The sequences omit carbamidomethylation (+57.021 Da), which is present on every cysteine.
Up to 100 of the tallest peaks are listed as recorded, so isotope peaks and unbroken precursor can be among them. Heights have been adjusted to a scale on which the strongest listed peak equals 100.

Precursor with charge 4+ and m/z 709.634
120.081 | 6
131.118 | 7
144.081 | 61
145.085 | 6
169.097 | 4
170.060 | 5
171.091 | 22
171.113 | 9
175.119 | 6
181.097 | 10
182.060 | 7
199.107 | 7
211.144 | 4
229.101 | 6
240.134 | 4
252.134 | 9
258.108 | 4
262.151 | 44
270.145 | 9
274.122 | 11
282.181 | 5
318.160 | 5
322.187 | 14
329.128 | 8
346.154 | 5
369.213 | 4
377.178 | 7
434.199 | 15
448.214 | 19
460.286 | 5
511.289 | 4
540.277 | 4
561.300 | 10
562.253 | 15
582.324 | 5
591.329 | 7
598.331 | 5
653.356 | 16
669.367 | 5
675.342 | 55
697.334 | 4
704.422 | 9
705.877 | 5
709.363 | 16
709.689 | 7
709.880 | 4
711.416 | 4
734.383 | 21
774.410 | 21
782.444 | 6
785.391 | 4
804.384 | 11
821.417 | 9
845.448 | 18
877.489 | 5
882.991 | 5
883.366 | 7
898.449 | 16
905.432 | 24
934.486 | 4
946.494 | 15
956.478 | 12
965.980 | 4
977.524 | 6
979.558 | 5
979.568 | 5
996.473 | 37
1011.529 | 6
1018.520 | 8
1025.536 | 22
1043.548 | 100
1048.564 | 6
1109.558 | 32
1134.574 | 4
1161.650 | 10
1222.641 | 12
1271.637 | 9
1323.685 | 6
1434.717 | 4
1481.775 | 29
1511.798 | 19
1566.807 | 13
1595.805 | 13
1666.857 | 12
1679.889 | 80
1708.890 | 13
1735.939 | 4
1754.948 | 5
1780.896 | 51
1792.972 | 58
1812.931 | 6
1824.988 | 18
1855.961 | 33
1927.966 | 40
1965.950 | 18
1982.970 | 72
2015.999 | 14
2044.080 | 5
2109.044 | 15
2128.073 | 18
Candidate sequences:
1) IPAASAAAMNLASAR(+14.02)TPAIPTAVNLADSR	85%
Calculated monoisotopic mass: 2834.5073 Da
Matched intensity: 40%
Cleavages seen: 21 of 28
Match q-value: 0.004
Species: Homo sapiens
Stretches of unproven order: I1-P2, A4-A6, M9-N10, S13-R15, P17-A18
Marked peaks: y10 at 1043.548, b18 at 1679.889, b19 at 1792.972, y6 at 675.342, y2 at 262.151, y10-H2O at 1025.536, y7 at 774.410, y4 at 448.214, b16 at 1511.798, y18 at 1824.988, y8 at 845.448, b10 at 898.449, b8 at 653.356, y9 at 946.494, internal AAM at 274.122, y5 at 561.300, internal TPA-H2O at 252.134, internal TPA at 270.145, y3 at 377.178, b11 at 1011.529, y1 at 175.119, b3 at 282.181, y17^2+ at 877.489, b15^2+ at 705.877, b7 at 582.324, internal PAA at 240.134, b6 at 511.289, y17-H2O at 1735.939, b2 at 211.144, internal PTAV at 369.213

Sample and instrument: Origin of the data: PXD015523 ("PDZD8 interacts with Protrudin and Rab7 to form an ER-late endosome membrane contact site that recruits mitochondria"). Taxonomy: Homo sapiens. Sample details: strain: HCT116; material: cells; treatment: DSP crosslinking; extract: immunoprecipitation, on-bead tryptic digest. For digestion, trypsin was used. Instrument: Q Exactive Plus. Fragments with a clear isotope pattern were recalculated as singly charged ions.